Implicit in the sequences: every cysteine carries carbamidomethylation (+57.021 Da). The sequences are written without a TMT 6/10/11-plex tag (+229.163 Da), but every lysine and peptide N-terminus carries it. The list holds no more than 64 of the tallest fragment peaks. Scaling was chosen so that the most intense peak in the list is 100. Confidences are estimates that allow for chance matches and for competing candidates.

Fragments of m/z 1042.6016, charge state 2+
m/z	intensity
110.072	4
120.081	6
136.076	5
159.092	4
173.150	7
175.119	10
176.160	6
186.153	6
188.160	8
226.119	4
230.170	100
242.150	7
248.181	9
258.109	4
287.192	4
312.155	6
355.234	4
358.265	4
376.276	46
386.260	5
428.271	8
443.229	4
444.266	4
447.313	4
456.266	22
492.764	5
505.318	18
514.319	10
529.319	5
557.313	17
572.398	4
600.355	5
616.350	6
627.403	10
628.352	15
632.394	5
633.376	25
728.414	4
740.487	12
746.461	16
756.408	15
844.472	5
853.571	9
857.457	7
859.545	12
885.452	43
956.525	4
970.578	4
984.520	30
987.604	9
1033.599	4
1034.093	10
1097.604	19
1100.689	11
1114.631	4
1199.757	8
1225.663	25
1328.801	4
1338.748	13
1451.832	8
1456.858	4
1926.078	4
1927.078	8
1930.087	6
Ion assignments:
376.276: y1 +K
505.318: y2 +E
633.376: y3 +Q
746.461: y4 +I
859.545: y5 +L
987.604: y6 +Q
1100.689: y7 +L
1199.757: y8 +V
1328.801: y9 +E
1456.858: y10 +Q
456.266: b2 +PE
557.313: b3 +T
628.352: b4 +A
756.408: b5 +Q
885.452: b6 +E
984.520: b7 +V
1097.604: b8 +L
1225.663: b9 +Q
1338.748: b10 +L
1451.832: b11 +I
358.265: y1-H2O
616.350: y3-NH3
970.578: y6-NH3
428.271: a2
529.319: a3
600.355: a4
728.414: a5
857.457: a6
956.525: a7
1033.599: p-H2O^2
1034.093: p-NH3^2
242.150: internal LQ
258.109: internal QE
355.234: internal LQL
230.170: cleaved tag
Top candidate: PETAQEVLQLIQEK (99%)
PTMs: only the fixed ones
Theoretical neutral mass: 2083.1931 Da
Precursor mass error: -2.1 ppm
Matched intensity: 75%
Order taken from the database: P1-E2

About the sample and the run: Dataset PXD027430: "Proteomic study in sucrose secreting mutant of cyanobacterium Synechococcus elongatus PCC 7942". The sample is from Synechococcus elongatus PCC 7942 = FACHB-805. Protein pellets digested with trypsin in ammonium bicarbonate/trifluoroethanol after TCEP/iodoacetamide; C18 StageTip cleanup; TMT labelling, pooled, SepPak cleanup; nanoLC C18 125 min gradient; Q Exactive HF-X, top-10 HCD. Protease: trypsin.